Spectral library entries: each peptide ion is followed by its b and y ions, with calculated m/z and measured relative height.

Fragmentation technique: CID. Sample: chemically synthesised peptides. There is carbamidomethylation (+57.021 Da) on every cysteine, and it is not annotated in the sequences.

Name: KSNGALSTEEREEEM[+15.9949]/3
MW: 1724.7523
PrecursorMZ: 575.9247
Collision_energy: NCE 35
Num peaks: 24
166.0532 4 y1
295.0958 7 y2
419.6660 1 y6²⁺
424.1384 2 y3
444.7247 3 b9²⁺
458.2358 4 b5
484.1873 3 y7²⁺
509.2460 5 b10²⁺
534.7111 4 y8²⁺
553.1810 7 y4
587.2966 15 b11²⁺
634.7692 2 y10²⁺
651.8179 12 b12²⁺
658.3519 6 b7
698.7985 4 y12²⁺
709.2821 8 y5
716.3392 48 b13²⁺
755.8199 1 y13²⁺
759.3995 5 b8
780.8605 100 b14²⁺
799.3359 5 y14²⁺
838.3247 9 y6
888.4421 3 b9
967.3673 3 y7

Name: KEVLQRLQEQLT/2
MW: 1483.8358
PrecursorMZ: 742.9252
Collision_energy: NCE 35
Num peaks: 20
258.1448 1 b2
470.2973 2 b4
490.2508 1 y4
498.3035 2 b8²⁺
562.8248 6 b9²⁺
598.3559 2 b5
618.3093 13 y5
626.8541 37 b10²⁺
683.3961 100 b11²⁺
731.3934 1 y6
754.4570 4 b6
867.5411 9 b7
887.4945 5 y7
995.5997 14 b8
1015.5531 5 y8
1124.6422 9 b9
1128.6372 5 y9
1227.7056 5 y10
1252.7008 2 b10
1356.7482 4 y11

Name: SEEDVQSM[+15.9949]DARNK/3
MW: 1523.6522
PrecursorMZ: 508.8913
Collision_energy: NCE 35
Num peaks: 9
217.0819 10 b2
346.1245 1 b3
419.1978 2 y7²⁺
461.1514 2 b4
483.2271 4 y8²⁺
532.7613 3 y9²⁺
590.2748 15 y10²⁺
654.7961 100 y11²⁺
719.3174 3 y12²⁺

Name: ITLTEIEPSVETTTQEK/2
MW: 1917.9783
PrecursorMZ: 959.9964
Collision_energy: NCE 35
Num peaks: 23
429.2708 1 b4
505.2617 2 y4
558.3134 7 b5
606.3093 3 y5
671.3974 7 b6
707.3570 5 y6
796.3885 3 y14²⁺
800.4400 19 b7
836.3996 10 y7
852.9305 6 y15²⁺
897.4928 1 b8
935.4680 2 y8
1022.5001 3 y9
1083.5933 3 b10
1119.5529 100 y10
1212.6359 2 b11
1248.5955 41 y11
1313.6835 1 b12
1361.6794 17 y12
1414.7312 1 b13
1490.7220 5 y13
1591.7698 2 y14
1772.8800 1 b16

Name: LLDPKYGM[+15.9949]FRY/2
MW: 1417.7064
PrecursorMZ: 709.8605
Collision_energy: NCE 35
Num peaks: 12
227.1754 1 b2
342.2024 3 b3
490.7366 3 y7²⁺
539.2629 100 y8²⁺
596.7764 5 y9²⁺
619.3235 6 b10²⁺
653.3184 2 y10²⁺
689.3076 6 y5
730.4134 1 b6
852.3709 10 y6
1077.5186 7 y8
1192.5455 1 y9

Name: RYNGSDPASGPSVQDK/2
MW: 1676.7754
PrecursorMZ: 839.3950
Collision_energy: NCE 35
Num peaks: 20
390.1983 2 y3
550.7646 1 y11²⁺
578.2681 2 b5
673.3515 5 y6
693.2951 100 b6
708.8287 1 b14²⁺
730.3730 7 y7
761.3444 2 y15²⁺
766.3422 2 b15²⁺
790.3478 2 b7
817.4050 10 y8
861.3849 7 b8
948.4170 6 b9
985.4949 77 y10
1005.4385 6 b10
1100.5219 1 y11
1189.5232 3 b12
1288.5917 8 b13
1416.6503 3 b14
1531.6771 7 b15

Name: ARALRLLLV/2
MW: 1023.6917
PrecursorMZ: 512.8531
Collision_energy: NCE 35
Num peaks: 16
228.1455 20 b2
231.1703 23 y2
284.6875 46 b5²⁺
299.1826 6 b3
341.2296 20 b6²⁺
397.7716 58 b7²⁺
399.2840 3 y7²⁺
412.2667 9 b4
454.3136 100 b8²⁺
477.3346 10 y8²⁺
568.3678 7 b5
613.4396 10 y5
681.4518 3 b6
726.5236 20 y6
794.5359 4 b7
797.5607 93 y7

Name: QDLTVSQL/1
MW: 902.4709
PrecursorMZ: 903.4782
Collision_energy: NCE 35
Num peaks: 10
347.1925 22 y3
357.1768 14 b3
446.2609 16 y4
458.2245 20 b4
547.3086 36 y5
557.2930 78 b5
644.3250 41 b6
660.3926 26 y6
772.3835 100 b7
775.4196 1 y7

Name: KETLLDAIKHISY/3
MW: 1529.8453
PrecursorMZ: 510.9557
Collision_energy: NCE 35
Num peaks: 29
182.0812 21 y1
258.1448 2 b2
269.1132 34 y2
324.1792 3 y5²⁺
350.6974 2 b6²⁺
380.7213 7 y6²⁺
382.1973 4 y3
386.2160 3 b7²⁺
416.2398 34 y7²⁺
442.7580 1 b8²⁺
472.2766 7 b4
473.7533 9 y8²⁺
519.2562 4 y4
530.2953 3 y9²⁺
575.3350 15 b10²⁺
585.3607 6 b5
586.8373 4 y10²⁺
631.8770 49 b11²⁺
637.3611 25 y11²⁺
647.3511 24 y5
675.3930 100 b12²⁺
700.3876 25 b6
701.8824 86 y12²⁺
760.4352 8 y6
771.4247 13 b7
831.4723 4 y7
884.5088 8 b8
946.4993 4 y8
1012.6037 2 b9

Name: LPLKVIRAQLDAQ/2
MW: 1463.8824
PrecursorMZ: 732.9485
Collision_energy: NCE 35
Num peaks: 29
211.1441 2 b2
218.1135 1 y2
324.2282 5 b3
333.1405 2 y3
410.7920 2 b7²⁺
446.2245 6 y4
452.3231 10 b4
510.3398 7 b9²⁺
551.3915 15 b5
566.8819 27 b10²⁺
571.3380 7 y10²⁺
574.2831 5 y5
624.3953 100 b11²⁺
627.8801 9 y11²⁺
645.3203 13 y6
659.9139 88 b12²⁺
664.4756 13 b6
676.4064 34 y12²⁺
801.4213 19 y7
820.5767 13 b7
891.6138 10 b8
914.5054 41 y8
1013.5738 44 y9
1019.6724 23 b9
1132.7565 9 b10
1141.6688 16 y10
1247.7834 10 b11
1254.7528 7 y11
1318.8206 10 b12

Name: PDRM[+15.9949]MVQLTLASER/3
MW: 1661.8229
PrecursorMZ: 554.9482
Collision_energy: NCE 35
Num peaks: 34
175.1190 4 y1
213.0870 2 b2
258.6154 2 b4²⁺
288.1610 2 y5²⁺
304.1616 4 y2
324.1356 6 b5²⁺
338.6848 2 y6²⁺
369.1881 4 b3
373.6698 17 b6²⁺
391.1936 32 y3
395.2269 4 y7²⁺
437.6991 54 b7²⁺
459.2562 5 y8²⁺
462.2307 100 y4
494.2411 64 b8²⁺
508.7904 7 y9²⁺
516.2235 6 b4
544.7650 53 b9²⁺
574.3106 2 y10²⁺
575.3148 66 y5
601.3070 13 b10²⁺
636.8256 19 b11²⁺
647.2640 10 b5
676.3624 76 y6
680.3416 4 b12²⁺
725.8789 3 y12²⁺
744.8629 3 b13²⁺
746.3324 21 b6
783.3923 7 y13²⁺
789.4465 40 y7
874.3910 15 b7
917.5051 17 y8
987.4750 6 b8
1088.5227 2 b9

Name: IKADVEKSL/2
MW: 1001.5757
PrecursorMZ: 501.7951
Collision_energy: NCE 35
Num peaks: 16
219.1339 11 y2
242.1863 24 b2
313.2234 4 b3
347.2289 8 y3
392.7318 2 b7²⁺
428.2504 12 b4
436.2478 22 b8²⁺
445.2531 47 y8²⁺
476.2715 8 y4
527.3188 6 b5
575.3399 13 y5
656.3614 9 b6
690.3668 15 y6
761.4039 100 y7
784.4564 27 b7
889.4989 3 y8

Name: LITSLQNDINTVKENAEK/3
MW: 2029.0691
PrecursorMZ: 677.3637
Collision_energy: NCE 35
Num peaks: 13
227.1754 3 b2
328.2231 1 b3
528.3392 2 b5
573.3117 3 y10²⁺
590.2780 2 y5
630.8251 1 y11²⁺
656.3978 3 b6
687.8466 7 y12²⁺
751.8759 21 y13²⁺
808.4179 7 y14²⁺
851.9340 14 y15²⁺
902.4578 100 y16²⁺
958.9998 2 y17²⁺